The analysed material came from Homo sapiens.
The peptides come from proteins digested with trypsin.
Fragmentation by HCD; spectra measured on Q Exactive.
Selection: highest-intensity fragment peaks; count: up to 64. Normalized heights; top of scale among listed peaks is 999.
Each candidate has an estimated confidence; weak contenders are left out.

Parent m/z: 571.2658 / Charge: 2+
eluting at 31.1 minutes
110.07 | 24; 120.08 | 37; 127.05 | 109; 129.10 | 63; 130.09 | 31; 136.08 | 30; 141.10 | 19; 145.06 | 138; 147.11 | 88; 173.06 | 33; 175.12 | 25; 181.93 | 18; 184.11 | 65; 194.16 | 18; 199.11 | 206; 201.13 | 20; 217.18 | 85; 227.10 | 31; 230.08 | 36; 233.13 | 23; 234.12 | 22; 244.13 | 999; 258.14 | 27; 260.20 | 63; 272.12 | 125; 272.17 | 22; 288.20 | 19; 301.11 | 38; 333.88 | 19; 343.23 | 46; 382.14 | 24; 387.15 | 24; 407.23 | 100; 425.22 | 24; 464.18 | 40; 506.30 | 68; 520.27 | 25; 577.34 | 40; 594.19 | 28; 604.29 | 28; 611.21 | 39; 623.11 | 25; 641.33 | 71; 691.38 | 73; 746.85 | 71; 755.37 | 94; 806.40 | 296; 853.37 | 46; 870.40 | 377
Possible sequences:
1. D[Carbamidomethyl]VDNAYM[Oxidation]IK [0.50]
2. [Carbamidomethyl]-DVDNAYM[Oxidation]IK [0.40]
Organism: Homo sapiens
Labelled peaks (first sequence): 129.10 = y1-H2O, 130.09 = y1-NH3, 136.08 = imm Y, 145.06 = a1, 147.11 = y1, 230.08 = int. DN, 244.13 = a2, 260.20 = y2, 272.12 = b2, 301.11 = int. DNA, 343.23 = y3-CH4SO, 382.14 = int. AYM[Oxidation], 387.15 = b3, 407.23 = y3, 464.18 = int. DNAY, 506.30 = y4-CH4SO, 577.34 = y5-CH4SO, 641.33 = y5, 691.38 = y6-CH4SO, 755.37 = y6, 806.40 = y7-CH4SO, 853.37 = y7-NH3, 870.40 = y7